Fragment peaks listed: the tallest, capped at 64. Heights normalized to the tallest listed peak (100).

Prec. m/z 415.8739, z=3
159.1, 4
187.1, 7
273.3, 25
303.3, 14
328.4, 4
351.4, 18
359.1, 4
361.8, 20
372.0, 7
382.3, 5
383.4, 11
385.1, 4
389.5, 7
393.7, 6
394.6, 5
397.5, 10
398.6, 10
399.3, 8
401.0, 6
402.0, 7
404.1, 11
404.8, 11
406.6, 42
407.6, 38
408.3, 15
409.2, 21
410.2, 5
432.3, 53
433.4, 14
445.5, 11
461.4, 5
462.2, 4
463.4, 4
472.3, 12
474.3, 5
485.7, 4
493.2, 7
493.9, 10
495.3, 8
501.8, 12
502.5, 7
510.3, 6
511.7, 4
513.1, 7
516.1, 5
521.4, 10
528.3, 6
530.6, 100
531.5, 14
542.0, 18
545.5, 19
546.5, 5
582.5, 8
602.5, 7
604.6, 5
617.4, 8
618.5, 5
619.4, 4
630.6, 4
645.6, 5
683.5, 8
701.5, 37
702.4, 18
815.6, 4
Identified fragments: y2 +QR 303.3, y3 +E 432.3, y4 +L 545.5, y4²⁺ 273.3, y9²⁺ 530.6, b2 +DA 187.1, b7 701.5, b7²⁺ 351.4, b9²⁺ +LE 472.3, y9-H2O²⁺ 521.4, a2 159.1, y3 iso1 433.4, y4 iso1 546.5, b7 iso1 702.4
Match: DAAKDEALEQR (confidence 98%)
Formula: C50H84N16O21; Mass error: +0.1 ppm; Stretches of unproven order: D1-A2, A3-A7, Q10-R11

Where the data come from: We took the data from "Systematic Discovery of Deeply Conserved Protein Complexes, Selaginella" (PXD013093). The biological source of the sample is Selaginella moellendorffii. Conditions of this sample: run type: fraction series; material: green tissue; extract: native protein extract, size exclusion chromatography; fraction: SEC fraction 23. Digestion of the proteins employed trypsin. The mass spectrometer was Orbitrap Fusion Lumos. Fragment tolerance: 0.5 m/z.